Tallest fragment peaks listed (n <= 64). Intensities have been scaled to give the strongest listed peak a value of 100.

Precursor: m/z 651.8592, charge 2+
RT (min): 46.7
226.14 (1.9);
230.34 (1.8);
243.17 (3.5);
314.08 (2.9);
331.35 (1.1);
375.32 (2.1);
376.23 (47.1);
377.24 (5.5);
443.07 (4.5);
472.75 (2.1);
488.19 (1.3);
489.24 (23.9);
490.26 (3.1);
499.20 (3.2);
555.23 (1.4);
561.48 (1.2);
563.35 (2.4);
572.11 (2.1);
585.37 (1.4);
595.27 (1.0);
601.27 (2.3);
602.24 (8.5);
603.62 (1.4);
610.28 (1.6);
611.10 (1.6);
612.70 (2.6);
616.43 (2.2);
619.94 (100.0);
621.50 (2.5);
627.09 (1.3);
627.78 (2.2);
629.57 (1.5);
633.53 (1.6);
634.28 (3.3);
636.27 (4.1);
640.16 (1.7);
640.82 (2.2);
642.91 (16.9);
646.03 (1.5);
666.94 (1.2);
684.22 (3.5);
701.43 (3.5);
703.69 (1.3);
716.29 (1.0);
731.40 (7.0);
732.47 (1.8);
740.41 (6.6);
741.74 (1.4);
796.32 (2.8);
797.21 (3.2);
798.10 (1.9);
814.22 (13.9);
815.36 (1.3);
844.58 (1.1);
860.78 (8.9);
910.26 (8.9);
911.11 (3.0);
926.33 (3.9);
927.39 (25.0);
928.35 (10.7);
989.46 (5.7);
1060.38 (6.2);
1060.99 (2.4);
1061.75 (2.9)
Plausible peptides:
1. NQAEEELIK[TMT6plex]: very strong
Formula: C53[13C]4H96N13[15N]O20
Intensity explained: 51%
Cleavages seen: 7 of 8
Observed mass: 1301.704 Da
Order not shown by the fragments: N1-Q2
Interpreted peaks: 243.17 b2, 314.08 b3, 376.23 y1, 377.24 y1 M+1, 443.07 b4, 489.24 y2, 490.26 y2 M+1, 572.11 b5, 602.24 y3, 642.91 precursor-H2O++, 684.22 b6-NH3, 731.40 y4, 732.47 y4 M+1, 796.32 b7-H2O, 797.21 b7-NH3, 798.10 b7-NH3 M+1, 814.22 b7, 815.36 b7 M+1, 910.26 b8-NH3, 911.11 b8-NH3 M+1, 927.39 b8, 928.35 b8 M+1, 989.46 y6

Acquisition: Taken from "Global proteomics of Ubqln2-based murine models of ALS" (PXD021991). The study covers Homo sapiens and Mus musculus. Sample conditions: material: hippocampus; tmt channels: Ubqln2 knockout and wild type littermates mixed; method: TMT10-plex SPS-MS3, Orbitrap Fusion; fraction: 4. Enzyme used for proteolysis: trypsin. The fragmentation method was CID. Expect fragment mass errors of up to 0.5 m/z.